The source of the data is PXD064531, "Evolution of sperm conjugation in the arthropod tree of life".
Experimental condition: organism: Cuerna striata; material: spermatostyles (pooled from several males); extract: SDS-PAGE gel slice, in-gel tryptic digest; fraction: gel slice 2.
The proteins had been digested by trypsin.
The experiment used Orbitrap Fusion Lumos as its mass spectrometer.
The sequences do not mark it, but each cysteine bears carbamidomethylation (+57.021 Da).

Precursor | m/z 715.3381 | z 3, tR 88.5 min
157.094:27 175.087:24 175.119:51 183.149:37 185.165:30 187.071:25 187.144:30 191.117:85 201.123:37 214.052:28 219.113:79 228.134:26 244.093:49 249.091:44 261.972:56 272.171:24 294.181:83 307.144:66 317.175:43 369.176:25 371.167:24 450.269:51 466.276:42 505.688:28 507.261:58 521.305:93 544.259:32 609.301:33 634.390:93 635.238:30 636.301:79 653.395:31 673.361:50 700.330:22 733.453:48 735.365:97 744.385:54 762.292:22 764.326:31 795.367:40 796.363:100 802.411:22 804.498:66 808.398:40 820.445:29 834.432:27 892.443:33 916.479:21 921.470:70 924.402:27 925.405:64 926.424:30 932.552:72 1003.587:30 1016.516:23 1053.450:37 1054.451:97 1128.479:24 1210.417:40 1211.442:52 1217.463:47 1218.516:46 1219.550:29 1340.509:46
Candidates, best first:
1. TM[Oxidation]M[Oxidation]YQHADMAGAAVIAGVFK | 85%
2. TM[Oxidation]MYQHADM[Oxidation]AGAAVIAGVFK | 15%
These differ only in where the modification sits.
Calculated mass: 2142.9901 Da; Matched intensity: 24%; Backbone bonds with an ion: 11 of 19; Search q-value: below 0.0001; Measured neutral mass: 2142.992 Da; Stretches of unproven order: T1-M2, M3-D8, G17-V18, F19-K20
Ions assigned (top candidate):
294.18  y2
450.27  y4
521.31  y5
634.39  y6
733.45  y7
804.50  y8
932.55  y10
1003.59  y11
249.09  b2
505.69  b8++
635.24  b11++
1340.51  b12
228.13  AGV internal